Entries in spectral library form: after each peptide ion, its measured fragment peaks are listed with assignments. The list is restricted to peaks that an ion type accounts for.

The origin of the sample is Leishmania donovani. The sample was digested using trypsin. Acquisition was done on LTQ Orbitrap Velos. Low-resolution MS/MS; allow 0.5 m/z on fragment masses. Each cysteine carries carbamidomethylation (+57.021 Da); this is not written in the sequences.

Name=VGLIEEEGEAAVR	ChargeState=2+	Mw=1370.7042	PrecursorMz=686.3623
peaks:
Mz:270.11 | relInt:20 | ann:b3
Mz:274.11 | relInt:13 | ann:y2
Mz:345.10 | relInt:11 | ann:y3
Mz:355.20 | relInt:20 | ann:a4
Mz:416.12 | relInt:19 | ann:y4
Mz:494.26 | relInt:11 | ann:b5-H2O
Mz:512.31 | relInt:13 | ann:b5
Mz:602.31 | relInt:55 | ann:y6
Mz:623.20 | relInt:13 | ann:b6-H2O
Mz:731.24 | relInt:40 | ann:y7
Mz:770.39 | relInt:8 | ann:b7
Mz:860.29 | relInt:41 | ann:y8
Mz:989.46 | relInt:100 | ann:y9
Mz:1027.32 | relInt:14 | ann:b10
Mz:1102.51 | relInt:32 | ann:y10
Certainty: 0.99

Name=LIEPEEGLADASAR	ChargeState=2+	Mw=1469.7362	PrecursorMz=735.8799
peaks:
Mz:227.09 | relInt:14 | ann:b2
Mz:333.19 | relInt:15 | ann:y3
Mz:404.18 | relInt:27 | ann:y4
Mz:519.22 | relInt:18 | ann:y5
Mz:590.27 | relInt:24 | ann:y6
Mz:760.37 | relInt:100 | ann:y8
Mz:881.41 | relInt:20 | ann:b8
Mz:1115.56 | relInt:44 | ann:y11
Mz:1244.59 | relInt:21 | ann:y12
Certainty: 0.99

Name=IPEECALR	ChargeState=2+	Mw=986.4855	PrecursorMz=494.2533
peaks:
Mz:158.06 | relInt:5 | ann:y1-NH3
Mz:175.10 | relInt:21 | ann:y1
Mz:183.17 | relInt:11 | ann:a2
Mz:211.05 | relInt:16 | ann:b2
Mz:288.14 | relInt:14 | ann:y2
Mz:312.20 | relInt:3 | ann:a3
Mz:340.21 | relInt:3 | ann:b3
Mz:359.22 | relInt:12 | ann:y3
Mz:437.77 | relInt:93 | ann:y7 2+
Mz:469.26 | relInt:5 | ann:b4
Mz:519.30 | relInt:29 | ann:y4
Mz:648.31 | relInt:72 | ann:y5
Mz:759.29 | relInt:4 | ann:y6-H2O
Mz:777.33 | relInt:100 | ann:y6
Mz:813.43 | relInt:4 | ann:b7
Mz:874.35 | relInt:70 | ann:y7
Certainty: 0.99

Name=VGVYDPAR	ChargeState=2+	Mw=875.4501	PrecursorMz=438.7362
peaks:
Mz:129.04 | relInt:3 | ann:a2
Mz:136.07 | relInt:2 | ann:immonium Y
Mz:157.03 | relInt:11 | ann:b2
Mz:175.07 | relInt:4 | ann:y1
Mz:256.05 | relInt:20 | ann:b3
Mz:343.14 | relInt:32 | ann:y3
Mz:391.23 | relInt:17 | ann:a4
Mz:458.16 | relInt:36 | ann:y4
Mz:459.10 | relInt:3 | ann:y4 M+1
Mz:506.24 | relInt:2 | ann:a5
Mz:534.26 | relInt:21 | ann:b5
Mz:621.26 | relInt:100 | ann:y5
Mz:720.41 | relInt:13 | ann:y6
Mz:721.32 | relInt:2 | ann:y6 M+1
Mz:777.34 | relInt:25 | ann:y7
Certainty: 0.99